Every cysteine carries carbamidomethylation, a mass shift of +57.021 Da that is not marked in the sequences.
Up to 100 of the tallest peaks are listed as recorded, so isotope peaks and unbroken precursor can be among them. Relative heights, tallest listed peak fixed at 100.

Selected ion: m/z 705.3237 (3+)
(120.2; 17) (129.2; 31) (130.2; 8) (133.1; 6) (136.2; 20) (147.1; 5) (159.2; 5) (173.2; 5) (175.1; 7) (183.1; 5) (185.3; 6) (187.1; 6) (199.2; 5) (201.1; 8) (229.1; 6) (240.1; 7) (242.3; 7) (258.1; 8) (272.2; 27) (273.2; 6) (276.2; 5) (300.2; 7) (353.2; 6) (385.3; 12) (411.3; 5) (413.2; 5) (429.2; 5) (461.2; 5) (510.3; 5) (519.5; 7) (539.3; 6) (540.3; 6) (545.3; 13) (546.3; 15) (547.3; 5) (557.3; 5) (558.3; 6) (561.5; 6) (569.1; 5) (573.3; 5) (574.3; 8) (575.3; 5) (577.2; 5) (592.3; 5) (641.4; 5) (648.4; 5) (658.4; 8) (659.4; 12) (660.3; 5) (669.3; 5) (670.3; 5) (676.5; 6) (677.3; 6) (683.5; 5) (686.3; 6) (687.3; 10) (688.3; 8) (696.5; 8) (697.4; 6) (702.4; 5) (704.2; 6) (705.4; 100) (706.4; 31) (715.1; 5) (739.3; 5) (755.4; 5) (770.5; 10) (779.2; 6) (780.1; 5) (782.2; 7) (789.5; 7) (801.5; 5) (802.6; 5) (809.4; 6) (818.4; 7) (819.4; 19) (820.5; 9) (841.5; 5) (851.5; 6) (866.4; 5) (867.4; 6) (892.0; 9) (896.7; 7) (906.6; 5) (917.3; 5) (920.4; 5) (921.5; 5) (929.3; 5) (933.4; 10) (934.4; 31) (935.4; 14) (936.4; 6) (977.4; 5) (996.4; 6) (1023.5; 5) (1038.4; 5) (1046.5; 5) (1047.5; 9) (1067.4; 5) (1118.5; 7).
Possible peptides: unknown

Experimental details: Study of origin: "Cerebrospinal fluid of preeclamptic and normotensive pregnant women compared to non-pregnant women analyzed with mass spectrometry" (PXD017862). Sample organism: Homo sapiens. Sample conditions: material: cerebrospinal fluid; clinical group: non-pregnant. Digested with trypsin. Mass spectrometer: Orbitrap Fusion Lumos. Fragmentation method: HCD. Fragment masses are of low resolution, good to about 0.5 m/z.